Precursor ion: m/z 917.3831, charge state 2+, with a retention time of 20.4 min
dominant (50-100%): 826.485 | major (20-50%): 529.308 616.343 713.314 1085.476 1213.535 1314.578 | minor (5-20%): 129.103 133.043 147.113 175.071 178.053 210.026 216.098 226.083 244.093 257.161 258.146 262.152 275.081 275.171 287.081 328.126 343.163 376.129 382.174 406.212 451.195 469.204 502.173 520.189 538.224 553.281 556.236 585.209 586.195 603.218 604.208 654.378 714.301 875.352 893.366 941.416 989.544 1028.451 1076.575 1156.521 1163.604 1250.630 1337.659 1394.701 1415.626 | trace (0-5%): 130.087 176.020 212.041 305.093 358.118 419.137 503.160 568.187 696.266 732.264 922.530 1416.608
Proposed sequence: GSC(cam)NTTGAGSDIC(cam)FMQK
Certainty: high
Lower-ranked matches: n/a
Modified residues: carbamidomethylation on C3 and carbamidomethylation on C13; Elemental formula: C72H116N22O28S3; Share of listed intensity explained: 42%; Backbone bonds with an ion: 13 of 16; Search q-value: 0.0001; Residues the ladder does not order: G1-C3, D11-I12
Matched peaks:
- 129.103: y1-18
- 130.087: y1-17
- 133.043: immonium C(cam)
- 147.113: y1
- 216.098: int AGS
- 257.161: y2-18
- 258.146: y2-17
- 275.171: y2
- 287.081: b3-18
- 305.093: b3
- 358.118: int C(cam)NT-18
- 376.129: int C(cam)NT
- 406.212: y3
- 419.137: b4
- 502.173: b5-18
- 503.160: b5-17
- 520.189: b5
- 553.281: y4
- 603.218: b6-18
- 604.208: b6-17
- 713.314: y5
- 732.264: b8-17
- 941.416: y7
- 1028.451: y8
- 1085.476: y9
- 1156.521: y10
- 1213.535: y11
- 1314.578: y12
- 1415.626: y13

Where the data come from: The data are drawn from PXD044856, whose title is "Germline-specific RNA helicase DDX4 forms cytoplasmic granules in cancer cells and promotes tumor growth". The sample originates from Homo sapiens. Conditions of this sample: treatment: anti-DDX4 immunoprecipitation; extract: immunoprecipitate. The proteins underwent trypsin digestion. Tandem mass spectra were obtained on LTQ Orbitrap Elite by means of HCD fragmentation.